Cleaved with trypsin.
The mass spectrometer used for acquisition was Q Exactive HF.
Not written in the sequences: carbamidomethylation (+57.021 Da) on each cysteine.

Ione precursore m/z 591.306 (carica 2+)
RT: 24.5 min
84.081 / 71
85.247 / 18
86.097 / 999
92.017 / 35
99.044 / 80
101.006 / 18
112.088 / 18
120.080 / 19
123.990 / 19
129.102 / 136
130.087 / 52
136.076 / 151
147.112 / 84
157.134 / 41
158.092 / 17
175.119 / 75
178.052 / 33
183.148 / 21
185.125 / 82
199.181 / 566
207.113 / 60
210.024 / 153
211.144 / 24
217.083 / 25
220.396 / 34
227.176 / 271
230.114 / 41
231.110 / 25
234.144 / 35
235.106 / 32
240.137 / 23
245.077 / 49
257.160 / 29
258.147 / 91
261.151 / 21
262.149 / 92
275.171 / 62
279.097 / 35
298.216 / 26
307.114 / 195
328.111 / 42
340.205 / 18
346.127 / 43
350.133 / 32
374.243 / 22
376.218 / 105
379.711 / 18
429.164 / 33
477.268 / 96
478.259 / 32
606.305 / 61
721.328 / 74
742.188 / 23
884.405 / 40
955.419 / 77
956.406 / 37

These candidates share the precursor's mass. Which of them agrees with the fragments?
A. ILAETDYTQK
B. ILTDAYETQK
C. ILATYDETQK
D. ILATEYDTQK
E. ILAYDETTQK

Candidate E, ILAYDETTQK.

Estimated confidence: 0.99
Fragment annotation: Imm-L/I 86.10 | a2 199.18 | b2 227.18 | Imm-Y 136.08 | y1-H2O 129.10 | y3 376.22 | y4 477.27 | y2-NH3 258.15 | y1 147.11 | y8 955.42 | y6 721.33 | Imm-K-NH3 84.08 | y2 275.17 | y5 606.31 | int AY-CO 207.11 | y1-NH3 130.09 | int DE 245.08 | int DET 346.13 | int DET-H2O 328.11 | int TQ 230.11 | y7 884.41 | int YD 279.10 | int AY 235.11 | int AYD 350.13 | y2-H2O 257.16 | b3 298.22 | int DE-CO 217.08